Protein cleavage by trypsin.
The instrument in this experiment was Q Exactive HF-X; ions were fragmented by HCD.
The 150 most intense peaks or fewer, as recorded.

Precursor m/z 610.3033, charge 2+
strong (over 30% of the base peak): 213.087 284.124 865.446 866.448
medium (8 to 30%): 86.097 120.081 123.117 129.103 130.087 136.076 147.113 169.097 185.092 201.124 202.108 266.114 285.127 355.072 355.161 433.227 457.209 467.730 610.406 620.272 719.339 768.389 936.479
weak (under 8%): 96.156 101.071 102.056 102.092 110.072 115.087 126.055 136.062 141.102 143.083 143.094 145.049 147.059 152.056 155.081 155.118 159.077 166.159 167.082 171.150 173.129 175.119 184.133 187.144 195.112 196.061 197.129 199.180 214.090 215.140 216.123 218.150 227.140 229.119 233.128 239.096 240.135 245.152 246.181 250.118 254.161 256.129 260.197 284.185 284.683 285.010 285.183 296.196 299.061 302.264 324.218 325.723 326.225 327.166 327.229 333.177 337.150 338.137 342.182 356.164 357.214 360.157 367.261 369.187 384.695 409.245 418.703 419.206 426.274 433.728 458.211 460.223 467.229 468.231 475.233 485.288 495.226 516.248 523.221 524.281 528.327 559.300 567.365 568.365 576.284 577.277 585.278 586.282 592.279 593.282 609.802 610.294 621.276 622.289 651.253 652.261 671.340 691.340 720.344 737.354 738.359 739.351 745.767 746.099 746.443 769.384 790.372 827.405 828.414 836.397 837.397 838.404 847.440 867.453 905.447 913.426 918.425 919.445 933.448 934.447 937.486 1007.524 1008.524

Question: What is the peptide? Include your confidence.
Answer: DPAAPPFDYVK (confidence 99%)

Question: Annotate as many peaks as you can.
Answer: 115.09 [AA-CO internal]; 120.08 [F immonium]; 129.10 [y1-H2O]; 130.09 [y1-NH3]; 136.08 [Y immonium]; 141.10 [PA-CO internal]; 143.08 [AA internal]; 147.11 [y1]; 169.10 [PA internal]; 185.09 [a2]; 195.11 [PP internal]; 213.09 [b2]; 214.09 [b2 isotope]; 240.14 [PAA internal]; 246.18 [y2]; 256.13 [a3]; 266.11 [b3-H2O]; 284.12 [b3]; 327.17 [y5-H2O++]; 337.15 [b4-H2O]; 342.18 [PPF internal]; 355.16 [b4]; 356.16 [b4 isotope]; 360.16 [PFD internal]; 409.25 [y3]; 433.23 [y7++]; 433.73 [y7++ isotope]; 457.21 [PPFD internal]; 458.21 [PPFD internal isotope]; 523.22 [PFDY internal]; 620.27 [PPFDY internal]; 621.28 [PPFDY internal isotope]; 622.29 [PFDYV internal]; 671.34 [y5]; 719.34 [PPFDYV internal]; 720.34 [PPFDYV internal isotope]; 768.39 [y6]; 847.44 [y7-H2O]; 865.45 [y7]; 866.45 [y7 isotope]; 867.45 [y7 2nd isotope]; 936.48 [y8]; 937.49 [y8 isotope]; 1007.52 [y9]; 1008.52 [y9 isotope]

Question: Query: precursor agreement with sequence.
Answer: Calculated m/z: 610.3033; error: 0.0 ppm.

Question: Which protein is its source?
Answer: Oxidoreductase, NAD-binding, myo-inositol 2-dehydrogenase (Esi_0110_0059, D7FHR9), residues 178 to 188.